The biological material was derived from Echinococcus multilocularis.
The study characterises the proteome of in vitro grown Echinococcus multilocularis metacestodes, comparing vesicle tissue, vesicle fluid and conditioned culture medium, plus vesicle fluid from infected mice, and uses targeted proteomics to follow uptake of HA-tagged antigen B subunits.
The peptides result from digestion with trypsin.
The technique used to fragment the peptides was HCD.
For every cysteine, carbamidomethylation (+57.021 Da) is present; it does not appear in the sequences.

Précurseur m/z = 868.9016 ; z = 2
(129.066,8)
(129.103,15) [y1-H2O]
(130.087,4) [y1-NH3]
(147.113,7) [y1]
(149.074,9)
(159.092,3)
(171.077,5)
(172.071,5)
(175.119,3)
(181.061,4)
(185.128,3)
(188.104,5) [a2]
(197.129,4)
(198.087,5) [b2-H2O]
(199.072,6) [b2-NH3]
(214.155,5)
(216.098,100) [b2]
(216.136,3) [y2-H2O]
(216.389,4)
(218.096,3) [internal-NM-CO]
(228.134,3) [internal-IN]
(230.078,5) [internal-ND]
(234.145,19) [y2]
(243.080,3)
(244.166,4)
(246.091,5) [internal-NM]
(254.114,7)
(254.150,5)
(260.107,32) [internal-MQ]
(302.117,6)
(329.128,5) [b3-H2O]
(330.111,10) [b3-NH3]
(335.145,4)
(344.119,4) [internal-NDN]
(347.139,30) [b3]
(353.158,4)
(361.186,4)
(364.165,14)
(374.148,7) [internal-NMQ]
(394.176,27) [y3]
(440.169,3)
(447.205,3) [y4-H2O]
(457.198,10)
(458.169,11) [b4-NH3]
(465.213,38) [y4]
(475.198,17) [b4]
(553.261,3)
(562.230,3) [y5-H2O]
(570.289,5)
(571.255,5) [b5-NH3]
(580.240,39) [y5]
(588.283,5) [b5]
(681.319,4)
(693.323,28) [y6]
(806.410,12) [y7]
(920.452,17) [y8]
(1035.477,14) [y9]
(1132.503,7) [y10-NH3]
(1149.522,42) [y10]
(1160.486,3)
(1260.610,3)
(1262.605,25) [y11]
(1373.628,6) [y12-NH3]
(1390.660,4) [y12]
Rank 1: TNMQINDNLLDACSK
Est. probability: 0.99
Could also be: n/a
Modifications: only the fixed ones
Theoretical neutral mass: 1735.7869 Da
Error: +1.0 ppm
Explained intensity: 81%
Cleavages seen: 13 of 14
Protein: GDP-L-fucose synthase (EmuJ_000476900, A0A068Y5G1)
Protein positions: 104-118
Precursor neutral mass: 1735.789 Da
Order not shown by the fragments: T1-N2